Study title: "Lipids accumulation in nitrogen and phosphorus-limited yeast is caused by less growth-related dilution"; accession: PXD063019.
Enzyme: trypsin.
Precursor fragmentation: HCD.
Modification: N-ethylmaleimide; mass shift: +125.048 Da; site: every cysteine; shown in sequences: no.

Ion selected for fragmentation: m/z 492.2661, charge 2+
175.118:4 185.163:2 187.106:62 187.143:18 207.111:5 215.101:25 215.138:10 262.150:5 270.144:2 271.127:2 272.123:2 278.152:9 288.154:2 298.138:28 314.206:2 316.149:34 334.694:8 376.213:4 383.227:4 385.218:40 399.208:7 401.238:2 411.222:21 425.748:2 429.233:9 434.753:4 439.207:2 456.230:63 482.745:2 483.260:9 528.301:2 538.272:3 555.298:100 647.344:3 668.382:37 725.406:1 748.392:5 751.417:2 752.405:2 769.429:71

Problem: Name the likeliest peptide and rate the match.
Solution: DVTIVGHSR
Confidence: high

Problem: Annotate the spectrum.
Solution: 175.118 y1+; 187.106 a2+; 187.143 int TI-CO; 215.101 b2+; 215.138 int TI; 262.150 y2+; 278.152 y5++; 288.154 a3+; 298.138 b3-H2O+; 314.206 int VTI; 316.149 b3+; 334.694 y6++; 376.213 y7-H2O++; 385.218 y7++; 399.208 y3+; 401.238 a4+; 411.222 b4-H2O+; 425.748 y8-H2O++; 429.233 b4+; 434.753 y8++; 439.207 y4-NH3+; 456.230 y4+; 483.260 parent-H2O++; 528.301 b5+; 538.272 y5-NH3+; 555.298 y5+; 668.382 y6+; 751.417 y7-H2O+; 752.405 y7-NH3+; 769.429 y7+

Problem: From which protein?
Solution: Pyruvate dehydrogenase E1 component subunit beta (RHTO0S_02e11936g, A0A061AJ92, Rhodotorula toruloides), residues 279 to 287; number of other genes with the same peptide: 3.